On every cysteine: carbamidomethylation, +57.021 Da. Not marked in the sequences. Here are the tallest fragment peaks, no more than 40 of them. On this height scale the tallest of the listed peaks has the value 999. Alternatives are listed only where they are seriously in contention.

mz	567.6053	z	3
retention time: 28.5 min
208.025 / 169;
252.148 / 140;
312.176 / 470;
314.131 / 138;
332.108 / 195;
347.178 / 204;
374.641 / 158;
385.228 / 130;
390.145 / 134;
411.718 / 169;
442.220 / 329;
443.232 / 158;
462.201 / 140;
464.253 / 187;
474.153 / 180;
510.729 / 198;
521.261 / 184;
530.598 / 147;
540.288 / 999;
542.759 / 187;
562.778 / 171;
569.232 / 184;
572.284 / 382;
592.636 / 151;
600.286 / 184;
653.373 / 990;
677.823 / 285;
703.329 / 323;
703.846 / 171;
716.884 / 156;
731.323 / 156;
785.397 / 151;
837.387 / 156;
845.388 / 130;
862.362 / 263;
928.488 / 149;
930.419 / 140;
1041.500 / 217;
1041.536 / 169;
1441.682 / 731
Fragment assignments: 312.176 -> y2 +HR, 540.288 -> y4 +VE, 653.373 -> y5 +L, 1041.500 -> y8 +DSW, 521.261 -> y8^2, 677.823 -> y11^2 +PDT, 1441.682 -> y12 +S, 785.397 -> y13^2 +K, 347.178 -> b3 +MKS, 862.362 -> b8, 411.718 -> y6-NH3^2, 562.778 -> y9-H2O^2, 332.108 -> internal DTD
Best hit: MKSPDTDSWLVEHR, probability 0.99
Mods: none
Calculated monoisotopic mass: 1699.7988 Da
Mass error: -2.8 ppm
Intensity explained: 51%
Bonds covered: 8 of 13
Protein: Replication restart protein PriA (priA, A0A0H3C3D4)
Taxon: Caulobacter vibrioides

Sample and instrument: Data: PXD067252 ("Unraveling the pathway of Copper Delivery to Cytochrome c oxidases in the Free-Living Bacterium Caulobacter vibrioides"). Organism of origin: Caulobacter vibrioides NA1000. Sample details: strain: NA1000; material: whole cells. Peptides were generated by digestion with trypsin. Instrument = timsTOF Pro.